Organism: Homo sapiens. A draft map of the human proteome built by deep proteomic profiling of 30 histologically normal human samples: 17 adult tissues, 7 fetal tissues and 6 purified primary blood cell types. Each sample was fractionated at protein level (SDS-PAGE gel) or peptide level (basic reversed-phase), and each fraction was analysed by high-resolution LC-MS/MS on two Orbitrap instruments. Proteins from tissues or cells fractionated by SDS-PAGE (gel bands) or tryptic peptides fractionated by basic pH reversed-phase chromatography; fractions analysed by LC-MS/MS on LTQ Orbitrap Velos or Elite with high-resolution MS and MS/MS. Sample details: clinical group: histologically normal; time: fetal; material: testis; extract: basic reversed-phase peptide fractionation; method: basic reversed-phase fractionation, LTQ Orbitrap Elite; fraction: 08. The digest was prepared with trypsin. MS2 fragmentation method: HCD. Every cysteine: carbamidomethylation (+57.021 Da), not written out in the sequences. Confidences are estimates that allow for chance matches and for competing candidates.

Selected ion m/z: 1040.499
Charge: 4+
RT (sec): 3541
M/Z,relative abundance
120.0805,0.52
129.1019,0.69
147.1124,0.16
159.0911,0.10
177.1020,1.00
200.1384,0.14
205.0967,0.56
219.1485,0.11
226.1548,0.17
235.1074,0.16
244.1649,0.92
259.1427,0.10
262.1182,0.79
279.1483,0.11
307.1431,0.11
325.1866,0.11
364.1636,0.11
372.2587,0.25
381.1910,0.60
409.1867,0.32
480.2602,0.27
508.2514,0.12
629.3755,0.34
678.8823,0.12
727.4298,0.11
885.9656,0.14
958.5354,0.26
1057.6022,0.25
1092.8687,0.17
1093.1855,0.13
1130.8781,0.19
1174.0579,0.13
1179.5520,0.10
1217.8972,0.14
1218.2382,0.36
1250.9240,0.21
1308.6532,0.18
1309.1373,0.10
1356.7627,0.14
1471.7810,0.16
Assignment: GFGFVDFNSEEDAKAAKEAMEDGEIDGNKVTLDWAKPK (good, 90%)
Modified residues: none
Intensity explained: 85%
Protein's organism: Homo sapiens
Interpreted peaks: 147.1124 [y(1)], 244.1649 [y(2)], 372.2587 [y(3)], 629.3755 [y(5)], 958.5354 [y(8)], 1057.6022 [y(9)], 1356.7627 [y(12)], 678.8823 [y(12)^2], 1471.7810 [y(13)], 885.9656 [y(16)^2], 1308.6532 [y(24)^2], 1179.5520 [y(32)^3], 1217.8972 [y(33)^3], 1250.9240 [y(34)^3], 205.0967 [b(2)], 262.1182 [b(3)], 409.1867 [b(4)], 508.2514 [b(5)], 129.1019 [y(1)-H2O], 226.1548 [y(2)-H2O], 177.1020 [a(2)], 381.1910 [a(4)], 480.2602 [a(5)], 200.1384 [int AK], 120.0805 [imm F], 159.0911 [imm W], 1218.2382 [y(33)^3 iso1]